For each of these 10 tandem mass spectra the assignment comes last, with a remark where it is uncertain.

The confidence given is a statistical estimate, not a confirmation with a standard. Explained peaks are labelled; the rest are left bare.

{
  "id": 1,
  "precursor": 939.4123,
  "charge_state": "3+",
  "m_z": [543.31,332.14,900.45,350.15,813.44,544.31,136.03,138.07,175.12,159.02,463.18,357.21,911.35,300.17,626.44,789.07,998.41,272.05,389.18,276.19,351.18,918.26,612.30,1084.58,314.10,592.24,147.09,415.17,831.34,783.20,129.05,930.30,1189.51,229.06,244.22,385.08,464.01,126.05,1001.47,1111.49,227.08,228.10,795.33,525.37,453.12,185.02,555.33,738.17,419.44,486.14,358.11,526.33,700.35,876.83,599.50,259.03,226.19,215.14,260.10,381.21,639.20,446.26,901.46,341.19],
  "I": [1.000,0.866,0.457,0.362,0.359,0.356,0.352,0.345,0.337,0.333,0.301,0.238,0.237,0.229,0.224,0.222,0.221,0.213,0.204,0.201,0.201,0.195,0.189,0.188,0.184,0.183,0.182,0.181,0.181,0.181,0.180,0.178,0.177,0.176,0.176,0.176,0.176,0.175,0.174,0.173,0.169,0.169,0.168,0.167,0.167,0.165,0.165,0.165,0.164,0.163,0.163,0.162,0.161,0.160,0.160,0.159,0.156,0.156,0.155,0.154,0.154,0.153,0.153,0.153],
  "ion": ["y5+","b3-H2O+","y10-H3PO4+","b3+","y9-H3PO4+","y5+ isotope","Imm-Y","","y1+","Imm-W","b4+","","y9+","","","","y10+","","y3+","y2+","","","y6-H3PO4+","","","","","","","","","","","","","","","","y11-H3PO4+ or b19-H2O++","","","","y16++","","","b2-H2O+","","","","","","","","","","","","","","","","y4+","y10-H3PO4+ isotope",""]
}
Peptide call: DSFLYSTWLDDSVSTTSGGSS[Phospho]PGLTR, 0.85 / DSFLYSTWLDDSVSTTSGGS[Phospho]SPGLTR, 0.10
Intensity explained: 45%; Backbone bonds with an ion: 10 of 25; Neutral mass: 2815.215 Da

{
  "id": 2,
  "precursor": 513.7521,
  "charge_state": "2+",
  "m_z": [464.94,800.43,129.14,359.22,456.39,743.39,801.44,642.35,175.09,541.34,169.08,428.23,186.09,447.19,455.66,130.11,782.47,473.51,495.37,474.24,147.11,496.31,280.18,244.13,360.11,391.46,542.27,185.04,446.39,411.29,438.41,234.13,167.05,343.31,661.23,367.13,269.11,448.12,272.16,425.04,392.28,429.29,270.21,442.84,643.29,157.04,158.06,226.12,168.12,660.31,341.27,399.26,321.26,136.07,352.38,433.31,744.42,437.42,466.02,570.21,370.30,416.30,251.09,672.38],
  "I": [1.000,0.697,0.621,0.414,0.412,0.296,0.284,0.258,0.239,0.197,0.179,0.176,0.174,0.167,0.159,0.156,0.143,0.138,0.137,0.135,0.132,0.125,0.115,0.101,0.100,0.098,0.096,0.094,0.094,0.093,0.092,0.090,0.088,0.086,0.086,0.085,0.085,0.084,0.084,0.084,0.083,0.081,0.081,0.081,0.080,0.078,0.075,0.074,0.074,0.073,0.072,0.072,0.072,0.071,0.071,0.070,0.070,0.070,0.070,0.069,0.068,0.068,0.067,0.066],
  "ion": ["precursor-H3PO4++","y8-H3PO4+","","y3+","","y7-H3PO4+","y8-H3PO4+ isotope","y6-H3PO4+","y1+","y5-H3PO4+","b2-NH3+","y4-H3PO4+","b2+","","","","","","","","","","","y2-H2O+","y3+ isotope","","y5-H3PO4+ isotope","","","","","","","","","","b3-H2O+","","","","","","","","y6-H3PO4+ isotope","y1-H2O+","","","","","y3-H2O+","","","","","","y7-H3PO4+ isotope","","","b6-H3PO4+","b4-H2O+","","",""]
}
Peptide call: KGTTIS[Phospho]PSR, 0.55 / KGT[Phospho]TISPSR, 0.35
Neutral mass: 1025.490 Da

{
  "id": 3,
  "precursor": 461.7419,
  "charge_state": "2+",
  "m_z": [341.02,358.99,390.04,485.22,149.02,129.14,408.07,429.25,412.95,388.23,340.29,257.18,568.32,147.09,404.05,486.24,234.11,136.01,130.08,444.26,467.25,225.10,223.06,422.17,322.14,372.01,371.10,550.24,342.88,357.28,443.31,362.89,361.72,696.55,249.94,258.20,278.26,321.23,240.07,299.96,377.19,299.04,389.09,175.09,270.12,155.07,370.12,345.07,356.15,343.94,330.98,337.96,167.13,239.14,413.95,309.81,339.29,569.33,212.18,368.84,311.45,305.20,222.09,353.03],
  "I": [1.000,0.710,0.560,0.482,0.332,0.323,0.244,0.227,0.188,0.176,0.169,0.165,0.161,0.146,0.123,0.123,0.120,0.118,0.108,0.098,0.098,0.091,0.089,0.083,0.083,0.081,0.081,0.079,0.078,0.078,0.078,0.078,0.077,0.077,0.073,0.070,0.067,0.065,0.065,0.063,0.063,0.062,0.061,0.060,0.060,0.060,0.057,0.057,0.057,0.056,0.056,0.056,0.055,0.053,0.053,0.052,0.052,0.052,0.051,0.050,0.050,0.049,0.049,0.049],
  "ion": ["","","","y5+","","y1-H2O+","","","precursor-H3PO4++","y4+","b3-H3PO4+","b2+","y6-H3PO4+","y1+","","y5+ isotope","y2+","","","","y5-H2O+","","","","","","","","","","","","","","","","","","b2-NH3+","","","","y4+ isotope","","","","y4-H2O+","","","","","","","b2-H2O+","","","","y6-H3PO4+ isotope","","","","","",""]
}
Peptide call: KKT[Phospho]PPGSK, 0.99
Intensity explained: 29%; Backbone bonds with an ion: 5 of 7; Neutral mass: 921.469 Da

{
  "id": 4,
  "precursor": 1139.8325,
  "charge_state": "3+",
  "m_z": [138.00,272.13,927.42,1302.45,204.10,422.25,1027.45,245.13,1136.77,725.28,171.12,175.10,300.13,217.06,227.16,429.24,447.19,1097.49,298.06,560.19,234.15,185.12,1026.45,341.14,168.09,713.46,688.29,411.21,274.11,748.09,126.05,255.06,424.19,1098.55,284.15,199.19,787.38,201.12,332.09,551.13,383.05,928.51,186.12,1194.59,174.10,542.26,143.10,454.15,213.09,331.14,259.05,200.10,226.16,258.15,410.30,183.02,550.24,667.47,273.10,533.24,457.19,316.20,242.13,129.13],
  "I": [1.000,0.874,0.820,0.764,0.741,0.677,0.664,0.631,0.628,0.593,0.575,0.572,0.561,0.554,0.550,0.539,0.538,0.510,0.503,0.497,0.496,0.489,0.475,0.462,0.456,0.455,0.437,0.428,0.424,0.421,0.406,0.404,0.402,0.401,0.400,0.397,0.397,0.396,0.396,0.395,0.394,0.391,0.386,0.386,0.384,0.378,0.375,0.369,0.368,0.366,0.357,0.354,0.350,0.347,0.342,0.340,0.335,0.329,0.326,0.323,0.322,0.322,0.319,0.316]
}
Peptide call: no reliable match
Neutral mass: 3416.476 Da

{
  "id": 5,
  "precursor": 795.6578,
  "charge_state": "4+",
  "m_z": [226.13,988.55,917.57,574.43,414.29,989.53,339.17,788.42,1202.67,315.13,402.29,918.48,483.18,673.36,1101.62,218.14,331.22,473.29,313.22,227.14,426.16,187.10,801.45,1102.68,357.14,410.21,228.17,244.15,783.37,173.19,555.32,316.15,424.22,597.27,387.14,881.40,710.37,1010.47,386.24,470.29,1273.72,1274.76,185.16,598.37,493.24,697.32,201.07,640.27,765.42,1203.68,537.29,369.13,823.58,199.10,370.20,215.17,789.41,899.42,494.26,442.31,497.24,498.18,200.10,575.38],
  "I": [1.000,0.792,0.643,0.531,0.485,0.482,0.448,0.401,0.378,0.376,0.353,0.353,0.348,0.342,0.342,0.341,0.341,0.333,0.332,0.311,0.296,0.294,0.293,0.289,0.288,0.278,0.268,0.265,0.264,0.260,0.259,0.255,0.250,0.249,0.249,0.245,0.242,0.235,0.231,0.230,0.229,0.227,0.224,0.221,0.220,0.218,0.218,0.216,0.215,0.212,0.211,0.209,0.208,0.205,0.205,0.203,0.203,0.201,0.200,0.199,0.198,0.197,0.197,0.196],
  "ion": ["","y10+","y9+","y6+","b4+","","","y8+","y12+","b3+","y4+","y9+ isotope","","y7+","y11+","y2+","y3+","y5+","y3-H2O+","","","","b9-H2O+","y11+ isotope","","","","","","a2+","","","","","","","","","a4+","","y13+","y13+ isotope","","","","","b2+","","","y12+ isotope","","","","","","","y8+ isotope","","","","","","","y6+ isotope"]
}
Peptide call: LSNVSSSGSINLLES[Phospho]PQLATLAEDVTAALAK, 0.75 / LSNVSSS[Phospho]GSINLLESPQLATLAEDVTAALAK, 0.05 / LSNVSSSGS[Phospho]INLLESPQLATLAEDVTAALAK, 0.05 / LSNVSS[Phospho]SGSINLLESPQLATLAEDVTAALAK, 0.05
Neutral mass: 3178.602 Da

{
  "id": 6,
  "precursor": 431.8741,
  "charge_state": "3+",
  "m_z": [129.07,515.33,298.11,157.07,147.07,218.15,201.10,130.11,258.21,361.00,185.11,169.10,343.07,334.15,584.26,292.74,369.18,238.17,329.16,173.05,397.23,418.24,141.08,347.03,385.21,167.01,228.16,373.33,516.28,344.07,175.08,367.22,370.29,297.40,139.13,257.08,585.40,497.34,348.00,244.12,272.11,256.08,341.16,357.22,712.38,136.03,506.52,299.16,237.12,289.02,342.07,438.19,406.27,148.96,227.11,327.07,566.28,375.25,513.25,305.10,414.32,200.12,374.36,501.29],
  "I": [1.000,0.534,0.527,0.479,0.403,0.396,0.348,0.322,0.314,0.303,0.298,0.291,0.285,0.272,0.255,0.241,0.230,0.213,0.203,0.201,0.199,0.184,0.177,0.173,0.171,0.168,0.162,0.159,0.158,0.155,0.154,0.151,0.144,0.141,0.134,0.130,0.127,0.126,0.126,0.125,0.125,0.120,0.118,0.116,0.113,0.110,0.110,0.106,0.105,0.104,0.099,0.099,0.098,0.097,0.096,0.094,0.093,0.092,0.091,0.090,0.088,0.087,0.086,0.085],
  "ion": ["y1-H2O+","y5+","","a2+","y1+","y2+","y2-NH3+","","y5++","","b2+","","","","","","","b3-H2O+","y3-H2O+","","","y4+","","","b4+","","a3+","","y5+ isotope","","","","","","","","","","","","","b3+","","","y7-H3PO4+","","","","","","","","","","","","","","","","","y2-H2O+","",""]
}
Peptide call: SPAEVKS[Phospho]PAEAK, 0.98
Intensity explained: 41%; Backbone bonds with an ion: 7 of 11; Neutral mass: 1292.600 Da

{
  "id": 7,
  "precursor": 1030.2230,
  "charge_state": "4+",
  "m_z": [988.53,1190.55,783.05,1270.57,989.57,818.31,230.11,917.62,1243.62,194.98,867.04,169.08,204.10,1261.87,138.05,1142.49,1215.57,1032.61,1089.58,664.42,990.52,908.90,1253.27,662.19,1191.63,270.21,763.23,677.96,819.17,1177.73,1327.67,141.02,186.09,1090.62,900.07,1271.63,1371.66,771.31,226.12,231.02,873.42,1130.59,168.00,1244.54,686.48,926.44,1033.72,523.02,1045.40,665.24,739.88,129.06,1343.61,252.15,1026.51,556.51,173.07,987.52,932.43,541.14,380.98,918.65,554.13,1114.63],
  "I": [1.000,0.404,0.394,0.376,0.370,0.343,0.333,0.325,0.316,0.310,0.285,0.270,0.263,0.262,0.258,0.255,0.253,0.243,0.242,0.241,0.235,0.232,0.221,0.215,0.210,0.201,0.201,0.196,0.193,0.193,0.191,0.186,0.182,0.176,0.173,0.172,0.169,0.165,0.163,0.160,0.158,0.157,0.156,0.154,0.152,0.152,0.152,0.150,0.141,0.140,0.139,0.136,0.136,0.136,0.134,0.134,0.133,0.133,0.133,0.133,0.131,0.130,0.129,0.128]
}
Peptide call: unidentified
Neutral mass: 4116.863 Da

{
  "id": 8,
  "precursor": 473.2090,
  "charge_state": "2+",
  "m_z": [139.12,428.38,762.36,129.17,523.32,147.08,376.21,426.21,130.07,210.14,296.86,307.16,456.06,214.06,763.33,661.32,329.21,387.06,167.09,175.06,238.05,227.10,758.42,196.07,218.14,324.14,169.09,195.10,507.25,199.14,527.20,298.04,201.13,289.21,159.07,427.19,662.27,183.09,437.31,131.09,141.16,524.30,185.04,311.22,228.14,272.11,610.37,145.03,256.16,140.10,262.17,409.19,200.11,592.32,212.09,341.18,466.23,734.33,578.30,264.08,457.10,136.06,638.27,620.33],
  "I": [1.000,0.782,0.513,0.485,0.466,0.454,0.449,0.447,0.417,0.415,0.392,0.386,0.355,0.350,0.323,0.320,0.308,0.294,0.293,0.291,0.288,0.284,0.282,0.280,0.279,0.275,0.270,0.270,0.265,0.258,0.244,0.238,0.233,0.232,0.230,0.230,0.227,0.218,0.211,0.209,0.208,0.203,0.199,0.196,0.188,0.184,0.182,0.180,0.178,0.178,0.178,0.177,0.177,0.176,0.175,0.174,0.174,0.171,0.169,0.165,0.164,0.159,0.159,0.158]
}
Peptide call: no reliable match
Neutral mass: 944.403 Da

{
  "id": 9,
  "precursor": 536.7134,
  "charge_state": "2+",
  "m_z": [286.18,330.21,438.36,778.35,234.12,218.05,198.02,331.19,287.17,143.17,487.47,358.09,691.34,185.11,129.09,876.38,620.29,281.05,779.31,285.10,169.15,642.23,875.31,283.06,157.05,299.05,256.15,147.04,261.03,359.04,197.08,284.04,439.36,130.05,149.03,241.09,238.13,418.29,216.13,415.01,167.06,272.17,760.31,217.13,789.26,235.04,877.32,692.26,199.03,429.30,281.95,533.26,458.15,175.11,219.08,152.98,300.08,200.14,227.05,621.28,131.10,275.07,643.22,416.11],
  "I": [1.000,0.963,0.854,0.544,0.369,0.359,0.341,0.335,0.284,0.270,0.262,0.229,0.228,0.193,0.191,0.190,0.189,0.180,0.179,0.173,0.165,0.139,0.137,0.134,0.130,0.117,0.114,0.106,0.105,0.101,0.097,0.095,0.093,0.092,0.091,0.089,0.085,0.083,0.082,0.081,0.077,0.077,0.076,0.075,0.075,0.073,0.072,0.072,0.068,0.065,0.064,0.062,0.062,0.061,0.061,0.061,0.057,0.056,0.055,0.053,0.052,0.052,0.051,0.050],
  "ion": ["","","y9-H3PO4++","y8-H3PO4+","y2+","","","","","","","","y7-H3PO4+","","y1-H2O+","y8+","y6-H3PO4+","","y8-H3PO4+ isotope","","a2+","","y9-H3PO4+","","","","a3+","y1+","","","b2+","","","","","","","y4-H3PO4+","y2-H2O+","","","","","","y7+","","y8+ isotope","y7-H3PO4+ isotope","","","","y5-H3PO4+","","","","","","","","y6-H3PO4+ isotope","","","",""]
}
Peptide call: VPSASDS[Phospho]DSK, 0.55 / VPSAS[Phospho]DSDSK, 0.40
Neutral mass: 1071.412 Da

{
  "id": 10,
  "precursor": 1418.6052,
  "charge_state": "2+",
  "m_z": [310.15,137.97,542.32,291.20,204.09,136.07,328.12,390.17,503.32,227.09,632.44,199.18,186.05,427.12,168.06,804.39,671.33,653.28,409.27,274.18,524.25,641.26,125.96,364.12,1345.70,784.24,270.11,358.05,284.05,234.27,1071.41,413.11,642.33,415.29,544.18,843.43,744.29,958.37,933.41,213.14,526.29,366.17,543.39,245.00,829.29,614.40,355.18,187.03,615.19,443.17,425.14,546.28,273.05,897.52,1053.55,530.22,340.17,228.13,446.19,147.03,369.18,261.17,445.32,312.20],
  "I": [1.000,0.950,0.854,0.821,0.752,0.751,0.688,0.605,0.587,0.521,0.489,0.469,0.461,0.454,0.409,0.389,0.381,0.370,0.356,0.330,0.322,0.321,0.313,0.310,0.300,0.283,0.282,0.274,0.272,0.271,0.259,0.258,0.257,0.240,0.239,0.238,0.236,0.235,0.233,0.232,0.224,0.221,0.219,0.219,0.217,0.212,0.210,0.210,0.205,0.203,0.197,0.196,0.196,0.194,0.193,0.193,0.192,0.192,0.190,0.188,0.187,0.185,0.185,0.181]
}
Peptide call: unknown
Neutral mass: 2835.196 Da

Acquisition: Organism of origin: Mus musculus. Note that the instrument was Orbitrap Fusion Lumos. Fragments were measured at unit resolution, so match them within 0.5 m/z.